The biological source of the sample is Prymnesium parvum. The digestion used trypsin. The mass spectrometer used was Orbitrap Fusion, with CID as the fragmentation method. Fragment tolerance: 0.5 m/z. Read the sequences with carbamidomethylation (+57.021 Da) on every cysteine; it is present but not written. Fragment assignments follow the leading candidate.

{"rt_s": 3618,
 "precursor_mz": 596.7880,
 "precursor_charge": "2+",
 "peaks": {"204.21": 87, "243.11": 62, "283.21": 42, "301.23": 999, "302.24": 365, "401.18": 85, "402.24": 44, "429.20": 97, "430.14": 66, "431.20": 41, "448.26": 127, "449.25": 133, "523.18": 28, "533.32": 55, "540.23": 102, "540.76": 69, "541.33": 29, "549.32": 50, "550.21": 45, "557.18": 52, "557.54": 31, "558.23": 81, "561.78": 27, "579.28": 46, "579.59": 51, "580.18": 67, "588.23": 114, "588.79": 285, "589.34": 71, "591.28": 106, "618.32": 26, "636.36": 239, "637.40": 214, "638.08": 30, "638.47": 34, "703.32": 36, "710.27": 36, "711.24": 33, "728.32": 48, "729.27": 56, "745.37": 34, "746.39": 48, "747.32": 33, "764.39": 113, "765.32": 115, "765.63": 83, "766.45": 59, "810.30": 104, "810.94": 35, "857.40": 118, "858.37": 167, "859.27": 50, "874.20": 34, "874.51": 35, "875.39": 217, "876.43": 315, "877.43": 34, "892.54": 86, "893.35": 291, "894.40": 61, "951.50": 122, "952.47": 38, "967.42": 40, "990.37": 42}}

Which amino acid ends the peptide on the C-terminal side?
K, lysine.

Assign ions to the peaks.
204.21 = y(2); 301.23 = y(3); 448.26 = y(4); 549.32 = y(5); 636.36 = y(6); 764.39 = y(7); 243.11 = b(3); 429.20 = b(4); 557.18 = b(5); 745.37 = b(7); 892.54 = b(8); 283.21 = y(3)-18; 618.32 = y(6)-18; 746.39 = y(7)-18; 540.23 = b(5)-17; 728.32 = b(7)-17; 875.39 = b(8)-17; 401.18 = a(4)

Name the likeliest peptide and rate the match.
AGNWQSTFPGK [high]

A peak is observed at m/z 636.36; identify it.
m/z 636.36, ion y(6), the last 6 residues (STFPGK), charge 1+.

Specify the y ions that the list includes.
y2, y3, y4, y5, y6 and y7.